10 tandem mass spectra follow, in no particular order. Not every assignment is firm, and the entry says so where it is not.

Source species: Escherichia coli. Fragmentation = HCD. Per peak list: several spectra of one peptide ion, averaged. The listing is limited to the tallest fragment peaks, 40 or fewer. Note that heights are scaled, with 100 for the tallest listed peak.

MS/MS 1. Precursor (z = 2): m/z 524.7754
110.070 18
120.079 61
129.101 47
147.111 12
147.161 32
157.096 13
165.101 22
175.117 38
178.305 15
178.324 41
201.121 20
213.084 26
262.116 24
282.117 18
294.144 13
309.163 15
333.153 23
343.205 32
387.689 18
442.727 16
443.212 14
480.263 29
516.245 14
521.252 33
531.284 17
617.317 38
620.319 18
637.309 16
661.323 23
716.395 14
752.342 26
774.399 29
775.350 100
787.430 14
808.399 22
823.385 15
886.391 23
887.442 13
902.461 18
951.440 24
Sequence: FNAVHHPAR (high, 99%)
Calculated mass: 1047.5362 Da
Protein match: Erythronate-4-phosphate dehydrogenase (pdxB, P05459)
Order not shown by the fragments: F1-N2, P7-A8
Assigned peaks:
imm(H) 110.070
imm(F) 120.079
y1 175.117
b2 262.116
y5^2 309.163
b3 333.153
y3 343.205
y8-NH3^2 442.727
internal HHPA 443.212
y4 480.263
y5 617.317
y6 716.395
y7 787.430

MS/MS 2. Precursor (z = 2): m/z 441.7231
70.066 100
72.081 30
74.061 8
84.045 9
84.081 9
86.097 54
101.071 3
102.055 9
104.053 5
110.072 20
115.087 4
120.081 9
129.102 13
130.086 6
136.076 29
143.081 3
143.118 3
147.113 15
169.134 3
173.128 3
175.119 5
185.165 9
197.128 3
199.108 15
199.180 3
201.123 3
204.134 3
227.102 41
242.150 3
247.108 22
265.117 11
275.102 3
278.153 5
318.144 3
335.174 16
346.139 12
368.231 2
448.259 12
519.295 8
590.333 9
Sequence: EYAALGMK (high, 99%)
Calculated mass: 881.4317 Da
Protein match: ATP-dependent DNA helicase Rep (rep, P09980)
Order not shown by the fragments: E1-Y2
Assigned peaks:
imm(E-H2O) 84.045
imm(K-NH3) 84.081
imm(L/I) 86.097
a1 102.055
imm(M) 104.053
y1-H2O 129.102
y1-NH3 130.086
imm(Y) 136.076
y1 147.113
internal ALG 242.150
a2 265.117
b2-H2O 275.102
y2 278.153
y3-NH3 318.144
y3 335.174
b3-H2O 346.139
y4 448.259
y5 519.295
y6 590.333

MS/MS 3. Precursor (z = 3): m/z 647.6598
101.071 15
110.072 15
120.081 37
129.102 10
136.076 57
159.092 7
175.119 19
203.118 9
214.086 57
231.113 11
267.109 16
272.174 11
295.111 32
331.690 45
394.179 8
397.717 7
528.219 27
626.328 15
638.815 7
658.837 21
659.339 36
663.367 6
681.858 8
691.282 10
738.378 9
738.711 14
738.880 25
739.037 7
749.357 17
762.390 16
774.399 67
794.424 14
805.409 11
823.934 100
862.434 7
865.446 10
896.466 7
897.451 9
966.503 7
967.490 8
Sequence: FM(ox)VANNAELERGYLAAR (fairly high, 90%)
Calculated mass: 1939.9574 Da
Order not shown by the fragments: N6-A16
Assigned peaks:
imm(F) 120.081
imm(Y) 136.076
y1 175.119
b2-CH4SO 231.113
b2 295.111
b3 394.179
precursor-CH4SO^3 626.328
y12^2 681.858
y13^2 738.880
y14^2 774.399
y15^2 823.934
y16-CH4SO^2 865.446
y16^2 897.451

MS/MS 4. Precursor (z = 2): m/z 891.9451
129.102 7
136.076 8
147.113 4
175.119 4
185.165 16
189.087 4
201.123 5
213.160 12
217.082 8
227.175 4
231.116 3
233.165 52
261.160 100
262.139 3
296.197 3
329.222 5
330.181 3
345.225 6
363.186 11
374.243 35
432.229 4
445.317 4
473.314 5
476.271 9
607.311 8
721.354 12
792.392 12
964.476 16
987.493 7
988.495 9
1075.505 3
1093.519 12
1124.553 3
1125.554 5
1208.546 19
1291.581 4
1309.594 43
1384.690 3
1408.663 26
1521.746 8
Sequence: FLIVTDEATAN(deam)MLTDK (high, 99%)
Calculated mass: 1781.8757 Da
Protein match: tRNA-modifying protein YgfZ (ygfZ, P0ADE8)
Order not shown by the fragments: F1-L2, T5-N11
Assigned peaks:
y1-H2O 129.102
y1 147.113
internal IV-CO 185.165
internal TD-CO 189.087
internal VT 201.123
internal IV 213.160
internal TD 217.082
internal LI 227.175
a2 233.165
b2 261.160
y2 262.139
y3 363.186
b3 374.243
a4 445.317
b4 473.314
y4 476.271
y5 607.311
b14 1521.746

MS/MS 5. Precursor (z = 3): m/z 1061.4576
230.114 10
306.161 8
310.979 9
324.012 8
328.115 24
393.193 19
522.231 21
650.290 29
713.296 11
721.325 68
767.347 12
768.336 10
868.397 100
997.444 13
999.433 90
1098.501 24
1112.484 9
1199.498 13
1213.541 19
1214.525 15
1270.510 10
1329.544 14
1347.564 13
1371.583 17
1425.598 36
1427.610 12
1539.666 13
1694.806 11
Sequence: GC(cam)MLAMVPLYPYSC(cam)NPDDVMFAQESMR (fairly high, 90%)
Calculated mass: 3181.3510 Da
Protein match: 6-phospho-beta-glucosidase BglA (bglA, Q46829)
Order not shown by the fragments: G1-C14, P16-D17, M26-R27
Assigned peaks:
y2 306.161
internal PDD 328.115
y3 393.193
y4 522.231
y5 650.290
y12^2 713.296
y6 721.325
y7 868.397
y8 999.433
y9 1098.501
y10 1213.541
y10 M+1 1214.525
y12 1425.598
y13 1539.666

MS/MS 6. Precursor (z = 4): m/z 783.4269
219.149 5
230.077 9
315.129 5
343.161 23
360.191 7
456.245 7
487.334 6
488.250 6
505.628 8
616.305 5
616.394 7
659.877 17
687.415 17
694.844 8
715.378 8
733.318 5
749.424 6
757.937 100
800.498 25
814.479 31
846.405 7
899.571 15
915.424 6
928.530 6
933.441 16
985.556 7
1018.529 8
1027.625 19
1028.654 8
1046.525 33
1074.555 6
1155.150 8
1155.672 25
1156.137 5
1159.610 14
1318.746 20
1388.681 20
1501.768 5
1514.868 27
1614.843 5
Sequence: FVAIN(deam)FEPVVGEILEKIDDGQMGVILKR (low, 60%)
Assigned peaks:
a2 219.149
y11^2 616.305
b9 1018.529
y21^2 1155.150

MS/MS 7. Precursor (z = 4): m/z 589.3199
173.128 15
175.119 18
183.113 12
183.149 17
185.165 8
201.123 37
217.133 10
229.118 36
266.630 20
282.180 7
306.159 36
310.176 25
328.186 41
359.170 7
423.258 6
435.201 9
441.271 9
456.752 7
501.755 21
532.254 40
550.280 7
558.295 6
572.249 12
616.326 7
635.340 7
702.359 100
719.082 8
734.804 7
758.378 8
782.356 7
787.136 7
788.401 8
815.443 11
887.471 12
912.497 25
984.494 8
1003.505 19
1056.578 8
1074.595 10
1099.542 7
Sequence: EVVLPFNKFPGVDPLLGPEMR (high, 99%)
Calculated mass: 2353.2504 Da
Protein match: Carbamoyl phosphate synthase large chain (carB, P00968)
Order not shown by the fragments: E1-V2, P5-F9, P10-D13, L16-G17
Assigned peaks:
y1 175.119
a2 201.123
b2 229.118
y4^2 266.630
y2 306.159
b3-H2O 310.176
b3 328.186
internal PFN 359.170
b4-H2O 423.258
y3 435.201
b4 441.271
y8^2 456.752
y4 532.254
y5-NH3 572.249
y6 702.359
y7 815.443
y8 912.497
b9-H2O 1056.578
b9 1074.595

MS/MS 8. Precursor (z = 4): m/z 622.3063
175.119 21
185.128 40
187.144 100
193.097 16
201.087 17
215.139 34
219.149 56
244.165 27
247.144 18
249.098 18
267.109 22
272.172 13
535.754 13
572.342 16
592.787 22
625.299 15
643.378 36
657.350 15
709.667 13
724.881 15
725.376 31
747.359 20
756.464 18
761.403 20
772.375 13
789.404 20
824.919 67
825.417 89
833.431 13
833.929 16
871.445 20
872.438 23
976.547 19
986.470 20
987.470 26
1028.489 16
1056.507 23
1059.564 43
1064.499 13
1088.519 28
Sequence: FIIAC(cam)GSRPYHPTDVDFTHPR (fairly high, 90%)
Calculated mass: 2485.1961 Da
Order not shown by the fragments: F1-H11, P12-T13, F17-H19
Assigned peaks:
y1 175.119
y2 272.172
y9-NH3^2 535.754
y10^2 592.787
y5 657.350
y6 772.375
y7 871.445
y8 986.470

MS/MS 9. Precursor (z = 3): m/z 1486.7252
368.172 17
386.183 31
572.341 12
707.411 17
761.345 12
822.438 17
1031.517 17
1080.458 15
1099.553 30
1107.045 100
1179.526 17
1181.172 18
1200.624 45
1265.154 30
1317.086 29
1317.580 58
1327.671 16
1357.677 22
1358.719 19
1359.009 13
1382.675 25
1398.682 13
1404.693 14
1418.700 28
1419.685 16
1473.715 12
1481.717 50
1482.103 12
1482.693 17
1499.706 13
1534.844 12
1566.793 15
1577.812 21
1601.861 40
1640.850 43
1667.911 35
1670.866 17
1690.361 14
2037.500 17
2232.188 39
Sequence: FTHPFMGFDVPAILGDHVTLDAGTGAVHTAPGHGPDDYVIGQK (low, 60%)
Assigned peaks:
b3-H2O 368.172
b3 386.183
y6 707.411
b6 761.345
y7 822.438
b9 1080.458
b10 1179.526
y13 1382.675

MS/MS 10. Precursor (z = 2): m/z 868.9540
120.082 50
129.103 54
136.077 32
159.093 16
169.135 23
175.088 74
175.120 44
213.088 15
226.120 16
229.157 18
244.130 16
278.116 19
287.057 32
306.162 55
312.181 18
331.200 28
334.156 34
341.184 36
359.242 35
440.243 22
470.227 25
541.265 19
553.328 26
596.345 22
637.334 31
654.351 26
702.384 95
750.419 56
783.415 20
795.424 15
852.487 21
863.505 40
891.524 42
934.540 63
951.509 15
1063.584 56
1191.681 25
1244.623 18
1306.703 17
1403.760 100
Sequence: FWPDKEAILYDALR (high, 99%)
Calculated mass: 1735.8934 Da
Protein match: HTH-type transcriptional regulator YjdC (yjdC, P0ACU7)
Order not shown by the fragments: Y10-D11, A12-L13
Assigned peaks:
imm(F) 120.082
imm(Y) 136.077
imm(W) 159.093
y1 175.120
internal PD 213.088
internal DK 244.130
a2 306.162
b2 334.156
internal PDK 341.184
y3 359.242
internal PDKE 470.227
internal PDKEA 541.265
y10^2 596.345
y5 637.334
internal PDKEAI 654.351
y12^2 702.384
y6 750.419
y13^2 795.424
y7 863.505
y8 934.540
y9 1063.584
y10 1191.681
y11 1306.703
y12 1403.760